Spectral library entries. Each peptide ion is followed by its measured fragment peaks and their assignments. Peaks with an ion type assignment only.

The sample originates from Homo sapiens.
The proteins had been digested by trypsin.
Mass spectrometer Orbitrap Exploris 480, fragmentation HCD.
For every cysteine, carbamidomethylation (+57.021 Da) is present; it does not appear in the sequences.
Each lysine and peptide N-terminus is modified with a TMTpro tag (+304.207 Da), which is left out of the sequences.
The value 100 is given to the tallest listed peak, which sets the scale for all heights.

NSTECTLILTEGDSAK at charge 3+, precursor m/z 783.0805
187.144 11 TL-CO internal
197.128 13 TL-H2O internal
199.181 12 LI-CO internal
203.103 11 TE-CO internal
213.087 7 TE-H2O internal
215.139 15 TL internal
227.175 11 LI internal
231.098 16 TE internal
305.214 20 cleaved tag
419.258 16 b1
451.320 100 y1
506.290 15 b2
522.357 48 y2
589.326 19 b3-H2O
607.337 41 b3
609.389 61 y3
724.416 23 y4
736.380 82 b4
763.427 8 y5-H2O
781.437 76 y5
868.415 6 a5
892.468 10 y6-H2O
896.410 33 b5
910.480 23 y6
969.463 12 a6
979.447 81 b6-H2O
997.458 96 b6
1011.527 28 y7
1082.547 14 a7
1092.531 18 b7-H2O
1110.543 91 b7
1124.612 11 y8
1223.626 22 b8
Estimated confidence: 0.99

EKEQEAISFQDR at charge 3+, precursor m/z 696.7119
112.087 10 imm(R-NH3)
120.081 17 imm(F)
158.092 12 y1-NH3
175.119 100 y1
273.119 5 y2-NH3
290.146 6 y2
305.214 13 cleaved tag
401.178 5 y3-NH3
406.262 6 a1
418.205 5 y3
433.783 5 b2++
434.257 18 b1
498.304 8 b3++
562.333 10 b4++
565.273 9 y4
626.855 18 b5++
652.305 24 y5
662.374 26 b6++
718.917 8 b7++
753.427 7 b8-H2O++
762.431 6 b8++
765.389 11 y6
836.426 29 y7
965.469 12 y8
1076.504 7 y9-NH3
1093.528 21 y9
1222.571 12 y10
Estimated confidence: 0.99

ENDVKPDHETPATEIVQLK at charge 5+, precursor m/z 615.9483
110.071 11 imm(H)
305.214 21 cleaved tag
329.145 7 NDV internal
451.319 100 y1
530.289 7 b2-H2O
548.300 44 b2
558.297 13 b9+++
564.403 29 y2
591.980 27 b10+++
597.851 24 b5++
648.009 10 b12+++
663.326 8 b3
675.436 10 y3-NH3
692.462 10 y3
703.891 10 b7++
724.706 12 b14+++
836.942 9 b9++
887.466 10 b10++
Estimated confidence: 0.99

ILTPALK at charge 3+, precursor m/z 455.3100
141.102 25 PA-CO internal
169.097 26 PA internal
305.214 24 cleaved tag
366.751 4 y4++
390.304 27 a1
418.298 100 b1
451.320 70 y1
503.387 3 a2
531.382 45 b2
564.404 39 y2
604.436 4 a3
614.420 23 b3-H2O
632.430 33 b3
635.441 22 y3
732.493 7 y4
772.526 2 a5
800.519 5 b5
Estimated confidence: 0.99

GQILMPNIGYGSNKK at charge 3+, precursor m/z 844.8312
305.214 24 cleaved tag
362.236 17 b1
451.320 25 y1
462.299 11 a2
490.294 59 b2
575.383 22 a3
603.378 82 b3
716.462 100 b4
847.503 66 b5
1058.599 10 b7
1141.718 14 y5
1361.804 17 y7
1685.980 13 y10
Estimated confidence: 0.99